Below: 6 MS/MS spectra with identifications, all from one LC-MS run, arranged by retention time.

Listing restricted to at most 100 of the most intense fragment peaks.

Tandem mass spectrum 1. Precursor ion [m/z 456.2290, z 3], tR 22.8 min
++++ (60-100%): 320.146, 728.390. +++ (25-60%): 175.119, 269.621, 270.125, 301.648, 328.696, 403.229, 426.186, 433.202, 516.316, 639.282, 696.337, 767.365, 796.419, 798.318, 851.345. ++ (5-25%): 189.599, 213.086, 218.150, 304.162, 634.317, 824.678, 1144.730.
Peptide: THREDPDLVER
Confidence: 0.99
Competing matches: none
Matched peaks: 175.119 (y1) | 189.599 (b3-NH3++) | 213.086 (DP internal) | 304.162 (y2) | 320.146 (b5++) | 403.229 (y3) | 426.186 (b7++) | 516.316 (y4) | 639.282 (b5) | 728.390 (y6)

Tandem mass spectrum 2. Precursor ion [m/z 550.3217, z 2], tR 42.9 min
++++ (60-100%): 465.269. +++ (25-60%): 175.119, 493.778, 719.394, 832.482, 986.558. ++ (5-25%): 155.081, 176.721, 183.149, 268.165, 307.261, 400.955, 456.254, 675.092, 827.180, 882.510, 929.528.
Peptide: IGPLSEEVKK
Confidence: 0.90
Competing matches: none
Matched peaks: 155.081 (GP internal) | 268.165 (b3) | 465.269 (y8++) | 493.778 (y9++) | 719.394 (y6) | 832.482 (y7) | 929.528 (y8) | 986.558 (y9)

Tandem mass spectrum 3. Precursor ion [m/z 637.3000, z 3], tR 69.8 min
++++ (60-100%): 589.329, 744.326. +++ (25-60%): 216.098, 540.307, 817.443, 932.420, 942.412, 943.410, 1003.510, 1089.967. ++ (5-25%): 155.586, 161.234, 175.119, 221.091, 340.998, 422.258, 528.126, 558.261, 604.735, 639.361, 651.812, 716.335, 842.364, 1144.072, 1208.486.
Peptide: GATRGDGEYGEDITNNLK
Confidence: 0.90
Competing matches: none
Matched peaks: 216.098 (TN internal) | 221.091 (YG internal) | 558.261 (b6) | 589.329 (y5) | 604.735 (b12++) | 716.335 (a8) | 744.326 (b8) | 817.443 (y7) | 1003.510 (y9) | 1208.486 (b12)

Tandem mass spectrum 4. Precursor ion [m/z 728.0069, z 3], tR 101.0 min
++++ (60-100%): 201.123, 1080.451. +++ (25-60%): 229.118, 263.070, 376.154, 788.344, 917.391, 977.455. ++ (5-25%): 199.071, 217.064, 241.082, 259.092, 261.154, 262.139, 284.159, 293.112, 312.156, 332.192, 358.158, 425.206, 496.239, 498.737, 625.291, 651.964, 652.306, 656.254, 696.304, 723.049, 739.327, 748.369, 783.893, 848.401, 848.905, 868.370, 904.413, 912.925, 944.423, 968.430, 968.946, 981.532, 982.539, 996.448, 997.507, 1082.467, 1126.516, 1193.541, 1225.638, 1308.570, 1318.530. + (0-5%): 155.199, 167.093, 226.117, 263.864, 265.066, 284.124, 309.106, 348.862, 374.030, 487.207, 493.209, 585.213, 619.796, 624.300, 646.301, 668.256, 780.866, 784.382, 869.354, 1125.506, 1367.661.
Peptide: DIEEEAKEIEKEDYEANK
Confidence: 0.99
Competing matches: none
Matched peaks: 201.123 (a2) | 229.118 (b2) | 261.154 (y2) | 332.192 (y3) | 358.158 (b3) | 487.207 (b4) | 498.737 (y8++) | 619.796 (y10++) | 624.300 (y5) | 739.327 (y6) | 748.369 (y12++) | 783.893 (y13++) | 848.401 (y14++) | 868.370 (y7) | 904.413 (y15-NH3++) | 912.925 (y15++) | 917.391 (b15-NH3++) | 944.423 (b8) | 968.430 (y16-H2O++) | 968.946 (y16-NH3++) | 977.455 (y16++) | 996.448 (y8) | 1125.506 (y9) | 1126.516 (y9 13C)
Probably mixed in: M[+15.9949]DLYEYEAYDK, 2+, precursor 728.30. Ions: 262.139 (y2) | 263.070 (b2) | 376.154 (b3) | 425.206 (y3) | 496.239 (y4) | 668.256 (b5) | 788.344 (y6) | 1080.451 (y8) | 1193.541 (y9) | 1308.570 (y10)

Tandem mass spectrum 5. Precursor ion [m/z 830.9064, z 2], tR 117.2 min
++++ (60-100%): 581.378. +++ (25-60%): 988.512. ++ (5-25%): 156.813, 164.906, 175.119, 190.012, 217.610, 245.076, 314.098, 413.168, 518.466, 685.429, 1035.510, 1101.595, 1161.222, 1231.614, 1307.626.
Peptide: DESVEIYEDPPVIR
Confidence: 0.90
Competing matches: none
Matched peaks: 175.119 (y1) | 245.076 (b2) | 314.098 (b3-H2O) | 413.168 (b4-H2O) | 581.378 (y5) | 988.512 (y8) | 1101.595 (y9)

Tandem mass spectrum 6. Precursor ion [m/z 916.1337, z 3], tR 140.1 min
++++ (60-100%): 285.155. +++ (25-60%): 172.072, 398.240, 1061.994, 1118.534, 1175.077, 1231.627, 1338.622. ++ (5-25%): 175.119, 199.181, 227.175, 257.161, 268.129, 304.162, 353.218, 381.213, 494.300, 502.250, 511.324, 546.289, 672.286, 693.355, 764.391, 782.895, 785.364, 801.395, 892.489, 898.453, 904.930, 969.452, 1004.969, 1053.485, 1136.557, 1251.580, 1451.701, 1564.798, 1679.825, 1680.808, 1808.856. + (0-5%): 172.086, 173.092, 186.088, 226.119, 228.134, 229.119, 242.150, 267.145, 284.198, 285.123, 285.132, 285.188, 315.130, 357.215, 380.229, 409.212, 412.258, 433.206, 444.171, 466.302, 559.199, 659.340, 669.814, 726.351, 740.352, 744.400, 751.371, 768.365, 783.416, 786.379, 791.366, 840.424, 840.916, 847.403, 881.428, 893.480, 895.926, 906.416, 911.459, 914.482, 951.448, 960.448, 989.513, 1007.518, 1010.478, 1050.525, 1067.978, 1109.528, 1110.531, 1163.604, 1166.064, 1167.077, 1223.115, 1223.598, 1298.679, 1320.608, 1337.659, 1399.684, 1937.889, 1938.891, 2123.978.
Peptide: NGLIIINAEEDLLSDEDKAFLEER
Confidence: 0.99
Competing matches: none
Matched peaks: 172.072 (b2) | 175.119 (y1) | 186.088 (NA internal) | 199.181 (LI-CO internal) | 227.175 (LI internal) | 228.134 (IN internal) | 229.119 (DL internal) | 257.161 (a3) | 267.145 (b3-H2O) | 268.129 (b3-NH3) | 284.198 (GLI internal) | 285.155 (b3) | 304.162 (y2) | 315.130 (NAE internal) | 380.229 (b4-H2O) | 381.213 (b4-NH3) | 398.240 (b4) | 412.258 (IINA internal) | 433.206 (y3) | 444.171 (NAEE internal) | 494.300 (b5-NH3) | 511.324 (b5) | 546.289 (y4) | 669.814 (y11++) | 693.355 (y5) | 726.351 (y12++) | 764.391 (y6) | 782.895 (y13++) | 892.489 (y7) | 895.926 (y15-H2O++) | 904.930 (y15++) | 960.448 (y16-H2O++) | 969.452 (y16++) | 989.513 (y8-H2O) | 1004.969 (y17++) | 1007.518 (y8) | 1053.485 (y18-NH3++) | 1061.994 (y18++) | 1109.528 (y19-H2O++) | 1118.534 (y19++) | 1136.557 (y9) | 1166.064 (y20-H2O++) | 1175.077 (y20++) | 1223.115 (y21-NH3++) | 1231.627 (y21++) | 1251.580 (y10) | 1320.608 (y11-H2O) | 1338.622 (y11) | 1451.701 (y12) | 1564.798 (y13) | 1679.825 (y14) | 1808.856 (y15) | 1937.889 (y16) | 1938.891 (y16 13C)
Probably mixed in: TAIENAASVAGTM[+15.9949]LTAEALIADLPEEK, 3+, precursor 915.80. Ions: 173.092 (b2) | 502.250 (y4) | 801.395 (y7) | 914.482 (y8) | 1298.679 (y12)

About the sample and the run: Taxon: Aquifex aeolicus. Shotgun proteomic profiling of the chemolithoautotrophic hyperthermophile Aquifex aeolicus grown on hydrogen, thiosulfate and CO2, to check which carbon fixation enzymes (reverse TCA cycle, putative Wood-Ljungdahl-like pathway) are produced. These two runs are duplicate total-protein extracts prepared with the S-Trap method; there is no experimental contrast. The sample: strain: VF5; material: cells; medium: SME mineral medium with H2/CO2 and thiosulfate; time: late exponential phase; extract: soluble fraction. The proteins had been digested by trypsin. Instrument: Q Exactive (fragmentation by HCD).